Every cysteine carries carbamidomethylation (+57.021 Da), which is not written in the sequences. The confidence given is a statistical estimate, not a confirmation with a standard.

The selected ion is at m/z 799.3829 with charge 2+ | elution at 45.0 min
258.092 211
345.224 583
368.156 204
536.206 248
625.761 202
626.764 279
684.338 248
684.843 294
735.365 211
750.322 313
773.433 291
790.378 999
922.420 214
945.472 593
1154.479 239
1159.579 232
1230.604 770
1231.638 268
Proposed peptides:
1) ETHADVGDKANDGLR (fairly high)
Modifications: none
Chemical formula: C64H104N22O26
Mass error: +1.3 ppm
Intensity explained: 70%
Observed mass: 1596.751 Da
Peak identities: 345.224 -> y3 +GLR | 773.433 -> y7 | 945.472 -> y9 +GD | 1159.579 -> y11 +DV | 1230.604 -> y12 +A | 684.338 -> y13++ +H | 368.156 -> b3 +ETH | 536.206 -> b5-H2O | 790.378 -> prec-H2O++ | 684.843 -> y13++ isotope

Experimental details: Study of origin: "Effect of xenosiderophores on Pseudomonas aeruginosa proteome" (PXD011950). The sample was taken from Pseudomonas aeruginosa PAO1. Recorded for this sample: strain: PAO1; material: cell lysate; medium: iron-starvation medium. Protein digestion was performed with trypsin. The instrument in this experiment was Q Exactive.